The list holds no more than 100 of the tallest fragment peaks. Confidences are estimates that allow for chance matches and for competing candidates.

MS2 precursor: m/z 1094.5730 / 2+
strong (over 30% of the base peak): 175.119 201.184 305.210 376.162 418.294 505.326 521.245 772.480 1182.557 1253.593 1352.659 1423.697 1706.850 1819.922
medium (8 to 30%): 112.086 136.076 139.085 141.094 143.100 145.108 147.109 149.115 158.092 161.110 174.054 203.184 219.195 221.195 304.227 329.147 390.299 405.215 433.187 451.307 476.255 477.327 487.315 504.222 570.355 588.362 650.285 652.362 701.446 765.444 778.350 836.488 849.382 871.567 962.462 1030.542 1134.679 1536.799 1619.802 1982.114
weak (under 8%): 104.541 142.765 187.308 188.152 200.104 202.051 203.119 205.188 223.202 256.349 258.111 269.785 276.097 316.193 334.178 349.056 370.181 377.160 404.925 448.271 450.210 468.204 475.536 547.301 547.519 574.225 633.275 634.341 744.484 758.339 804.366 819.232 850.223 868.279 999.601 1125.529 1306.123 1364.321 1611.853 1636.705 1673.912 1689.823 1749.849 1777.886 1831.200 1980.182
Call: (itraq8)-ISM(ox)LAVAGYLAQEAGW(diox)R
Estimated probability: 0.90
Theoretical neutral mass: 2187.1301 Da | Precursor error: +0.6 ppm | Explained intensity: 61% | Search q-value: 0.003 | Neutral mass: 2187.131 Da | Order not shown by the fragments: G15-W16
Marked peaks: {"418.294": "b1", "376.162": "y2-NH3", "1253.593": "y11", "521.245": "y4", "1423.697": "y13", "1706.850": "y16-CH4SO", "1352.659": "y12", "305.210": "intact tag", "1182.557": "y10", "505.326": "b2", "175.119": "y1", "588.362": "b3-CH4SO", "1536.799": "y14", "390.299": "a1", "849.382": "y7", "487.315": "b2-H2O", "701.446": "b4-CH4SO", "112.086": "imm(R-NH3)", "136.076": "imm(Y)", "836.488": "b5", "765.444": "b4", "329.147": "int. AQE", "158.092": "y1-NH3", "962.462": "y8", "652.362": "b3", "778.350": "y6", "504.222": "y4-NH3", "477.327": "a2", "405.215": "int. AGYL", "650.285": "y5", "433.187": "y3-NH3", "450.210": "y3", "1125.529": "y9", "200.104": "int. AQ", "276.097": "int. GW(diox)", "633.275": "y5-NH3", "634.341": "b3-H2O", "334.178": "int. GYL"}

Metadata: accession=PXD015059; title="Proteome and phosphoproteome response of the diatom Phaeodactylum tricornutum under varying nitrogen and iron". The sample analysed here came from Phaeodactylum tricornutum. Sample conditions: material: cells. Proteolytic enzyme: trypsin. Acquired on LTQ Orbitrap Velos.